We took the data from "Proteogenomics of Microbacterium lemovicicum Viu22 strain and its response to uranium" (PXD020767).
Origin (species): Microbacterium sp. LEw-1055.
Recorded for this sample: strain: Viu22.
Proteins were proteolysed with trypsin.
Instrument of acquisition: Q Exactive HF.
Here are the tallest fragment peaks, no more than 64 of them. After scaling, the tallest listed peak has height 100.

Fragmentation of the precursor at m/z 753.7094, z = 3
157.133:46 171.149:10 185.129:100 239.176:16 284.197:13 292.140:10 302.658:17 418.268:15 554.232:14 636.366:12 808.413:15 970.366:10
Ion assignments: 157.13 is a2, 185.13 is b2, 284.20 is b3, 292.14 is PGH internal, 418.27 is y4, 554.23 is PGHFD internal, 636.37 is y6, 808.41 is y8
Candidates, best first:
1. LAVVPGHFDWDDVGDFASLAK - strong, 90%
Modified residues: none; Calculated monoisotopic mass: 2258.1008 Da; Precursor error: +2.5 ppm; Stretches of unproven order: L1-A2, V4-V13, G14-D15, F16-A17, S18-K21